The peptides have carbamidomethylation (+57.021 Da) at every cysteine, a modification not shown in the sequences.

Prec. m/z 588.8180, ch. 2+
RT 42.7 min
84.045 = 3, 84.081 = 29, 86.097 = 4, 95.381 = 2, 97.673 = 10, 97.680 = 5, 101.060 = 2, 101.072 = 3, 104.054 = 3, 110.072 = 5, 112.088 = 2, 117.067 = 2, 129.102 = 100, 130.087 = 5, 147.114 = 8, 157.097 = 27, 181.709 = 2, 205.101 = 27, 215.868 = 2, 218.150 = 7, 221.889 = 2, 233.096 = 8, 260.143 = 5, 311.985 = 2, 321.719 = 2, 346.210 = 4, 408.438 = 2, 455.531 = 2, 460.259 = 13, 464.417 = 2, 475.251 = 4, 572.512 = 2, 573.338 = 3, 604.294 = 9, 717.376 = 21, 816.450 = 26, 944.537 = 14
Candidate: TMKVLEEQAK 99%
Calculated mass: 1175.6220 Da | Intensity explained: 80% | Backbone bonds with an ion: 8 of 9 | Source protein: Uncharacterized protein (LtaPh_2916800, A0A640KLS8) | Location: 155-164 | Neutral mass: 1175.621 Da | Order not fixed by the main ion series: T1-M2
Ion assignments:
mz,ion
84.045,Imm-E-H2O
84.081,Imm-K-NH3
86.097,Imm-L/I
101.072,Imm-Q
104.054,Imm-M
129.102,y1-H2O
130.087,y1-NH3
147.114,y1
205.101,a2
218.150,y2
233.096,b2
260.143,internal MK
346.210,y3
460.259,b4
475.251,y4
573.338,b5
604.294,y5
717.376,y6
816.450,y7
944.537,y8

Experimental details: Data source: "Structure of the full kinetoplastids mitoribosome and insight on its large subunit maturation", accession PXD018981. The study's record names Leishmania tarentolae and Trypanosoma cruzi cruzi. The digestion used trypsin. Mass spectrometer Q Exactive, fragmentation HCD.